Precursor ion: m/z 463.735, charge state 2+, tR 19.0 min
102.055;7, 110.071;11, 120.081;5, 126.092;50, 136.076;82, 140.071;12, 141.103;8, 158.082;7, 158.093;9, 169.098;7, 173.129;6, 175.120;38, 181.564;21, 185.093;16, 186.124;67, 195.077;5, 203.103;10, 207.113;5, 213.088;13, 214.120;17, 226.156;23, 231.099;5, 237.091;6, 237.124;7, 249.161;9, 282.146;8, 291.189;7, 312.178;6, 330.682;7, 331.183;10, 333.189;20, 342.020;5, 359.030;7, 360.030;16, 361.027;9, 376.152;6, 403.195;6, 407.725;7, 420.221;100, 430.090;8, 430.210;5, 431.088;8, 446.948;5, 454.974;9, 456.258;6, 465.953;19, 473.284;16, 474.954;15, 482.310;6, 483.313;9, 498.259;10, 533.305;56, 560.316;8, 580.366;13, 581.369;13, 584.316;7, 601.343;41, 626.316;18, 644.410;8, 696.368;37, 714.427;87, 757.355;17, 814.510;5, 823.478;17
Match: ETYLSGTR - very strong
Modified residues: none
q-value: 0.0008
Protein: Pre-mRNA-splicing factor 6 (PRP6, P19735)
Residues: 689-696
Taxon: Saccharomyces cerevisiae
Stretches of unproven order: E1-T2, G6-T7
Peak annotations: y1 = 175.120; y3 = 333.189; y4 = 420.221; y5 = 533.305; y6 = 696.368; b2 = 231.099; y1-NH3 = 158.093; y4-NH3 = 403.195; b2-H2O = 213.088; b3-H2O = 376.152; a1 = 102.055; a2 = 203.103; immonium Y = 136.076

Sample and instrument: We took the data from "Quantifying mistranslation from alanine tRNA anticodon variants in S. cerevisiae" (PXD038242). Source species: Saccharomyces cerevisiae. The sample: material: cells; medium: medium lacking leucine and uracil. Protein cleavage by trypsin. Mass spectrometer Orbitrap Eclipse, fragmentation HCD.